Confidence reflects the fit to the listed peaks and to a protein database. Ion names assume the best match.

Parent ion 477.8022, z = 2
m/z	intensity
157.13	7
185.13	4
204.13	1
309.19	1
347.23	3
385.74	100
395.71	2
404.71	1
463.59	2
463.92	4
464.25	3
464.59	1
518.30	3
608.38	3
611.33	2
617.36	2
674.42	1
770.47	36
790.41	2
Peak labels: y3+ = 347.23, y7+ = 770.47, y7++ = 385.74, b2+ = 185.13, b6+ = 608.38, a2+ = 157.13
Call: ALPNVLSLK, high
Chemical formula: C44H79N11O12; Calculated mass: 953.5910 Da; Explained intensity: 86%; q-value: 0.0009; Observed mass: 953.590 Da; Stretches of unproven order: A1-L2, P3-L6, S7-K9

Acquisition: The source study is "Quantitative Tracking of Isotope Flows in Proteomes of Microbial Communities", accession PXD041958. Sample conditions: organism: acid mine drainage microbial community; material: biofilm; time: time point 0; setting: laboratory bioreactor, 40 °C, aerobic. For digestion, trypsin was used. Instrument: LTQ Orbitrap Velos, CID.